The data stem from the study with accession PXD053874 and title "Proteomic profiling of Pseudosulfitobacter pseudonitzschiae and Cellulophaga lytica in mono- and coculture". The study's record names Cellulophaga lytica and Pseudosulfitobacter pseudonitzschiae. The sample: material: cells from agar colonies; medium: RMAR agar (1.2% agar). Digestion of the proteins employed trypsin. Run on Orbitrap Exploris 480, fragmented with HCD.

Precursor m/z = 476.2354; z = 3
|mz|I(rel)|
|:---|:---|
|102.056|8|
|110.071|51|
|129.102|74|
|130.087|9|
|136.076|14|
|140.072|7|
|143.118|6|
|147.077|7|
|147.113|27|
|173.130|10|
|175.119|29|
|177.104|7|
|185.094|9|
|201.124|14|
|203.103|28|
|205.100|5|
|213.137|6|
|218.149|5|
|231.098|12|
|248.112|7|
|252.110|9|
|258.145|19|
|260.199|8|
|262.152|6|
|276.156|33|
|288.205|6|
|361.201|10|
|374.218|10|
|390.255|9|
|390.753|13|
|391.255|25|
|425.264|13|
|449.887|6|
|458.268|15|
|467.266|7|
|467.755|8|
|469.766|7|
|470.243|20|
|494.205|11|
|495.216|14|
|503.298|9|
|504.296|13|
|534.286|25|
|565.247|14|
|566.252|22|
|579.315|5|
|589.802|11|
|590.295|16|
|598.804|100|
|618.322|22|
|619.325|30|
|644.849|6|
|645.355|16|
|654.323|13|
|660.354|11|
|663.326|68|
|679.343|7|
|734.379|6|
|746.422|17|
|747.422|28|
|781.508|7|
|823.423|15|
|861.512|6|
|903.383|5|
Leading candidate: TEEEREEVHIR
Confidence in the match: 99%
Chemical formula: C58H95N19O23; Precursor error: -0.3 ppm; Share of listed intensity explained: 40%; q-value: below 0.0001; Protein match: Probable ATP-binding protein YbiT (Celly_2667, F0R9Y9); Species: Cellulophaga lytica; Order not fixed by the main ion series: R5-E7
Peak labels: 102.056 is immonium E; 110.071 is immonium H; 175.119 is y1; 203.103 is a2; 213.137 is y3²⁺; 231.098 is b2; 288.205 is y2; 425.264 is y3; 469.766 is y7²⁺; 470.243 is precursor-H2O³⁺; 534.286 is y8²⁺; 589.802 is y9-H2O²⁺; 590.295 is y9-NH3²⁺; 598.804 is y9²⁺; 654.323 is y10-H2O²⁺; 663.326 is y10²⁺; 903.383 is b7
Likely co-fragmented peptide: HNQNAIKDQLSR/3 at m/z 475.25, with 252.110 is b2; 262.152 is y2; 503.298 is y4; 565.247 is b5; 618.322 is y5; 746.422 is y6